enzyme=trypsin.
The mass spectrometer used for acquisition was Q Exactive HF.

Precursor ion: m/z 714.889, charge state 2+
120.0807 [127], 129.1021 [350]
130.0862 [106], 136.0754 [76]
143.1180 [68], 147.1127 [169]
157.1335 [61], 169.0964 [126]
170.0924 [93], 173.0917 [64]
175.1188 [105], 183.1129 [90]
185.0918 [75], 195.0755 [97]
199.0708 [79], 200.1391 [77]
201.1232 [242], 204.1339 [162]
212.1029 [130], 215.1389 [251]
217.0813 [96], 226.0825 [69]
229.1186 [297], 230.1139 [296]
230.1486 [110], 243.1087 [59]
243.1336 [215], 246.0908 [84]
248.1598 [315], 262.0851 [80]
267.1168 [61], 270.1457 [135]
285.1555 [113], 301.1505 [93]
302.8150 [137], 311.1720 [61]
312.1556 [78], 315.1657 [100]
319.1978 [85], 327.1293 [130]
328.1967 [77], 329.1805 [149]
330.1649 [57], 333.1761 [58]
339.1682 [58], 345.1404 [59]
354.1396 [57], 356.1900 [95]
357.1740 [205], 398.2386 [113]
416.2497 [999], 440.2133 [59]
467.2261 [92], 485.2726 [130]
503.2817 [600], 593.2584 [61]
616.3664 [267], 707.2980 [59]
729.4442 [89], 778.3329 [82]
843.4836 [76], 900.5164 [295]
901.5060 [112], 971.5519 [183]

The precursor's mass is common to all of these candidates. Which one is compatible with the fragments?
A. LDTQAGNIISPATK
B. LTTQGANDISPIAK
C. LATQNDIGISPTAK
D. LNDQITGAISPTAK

Choose A, LDTQAGNIISPATK. b and y ion matches: 12 for A, 2 for B, 6 for C and 5 for D.

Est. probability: 0.99
Fragment annotation: 129.10 -> y1-H2O | 130.09 -> y1-NH3 | 147.11 -> y1 | 169.10 -> PA internal | 173.09 -> AT internal | 185.09 -> SP internal | 199.07 -> DT-H2O internal | 201.12 -> a2 | 212.10 -> TQ-H2O internal | 217.08 -> DT internal | 229.12 -> b2 | 230.11 -> TQ internal | 230.15 -> y2-H2O | 243.11 -> AGN internal | 248.16 -> y2 | 270.15 -> PAT internal | 285.16 -> GNI internal | 301.15 -> TQA internal | 312.16 -> b3-H2O | 319.20 -> y3 | 327.13 -> DTQ-H2O internal | 330.16 -> b3 | 345.14 -> DTQ internal | 356.19 -> AGNI internal | 357.17 -> SPAT internal | 398.24 -> y4-H2O | 416.25 -> y4 | 440.21 -> b4-H2O | 485.27 -> y5-H2O | 503.28 -> y5 | 616.37 -> y6 | 729.44 -> y7 | 843.48 -> y8 | 900.52 -> y9 | 971.55 -> y10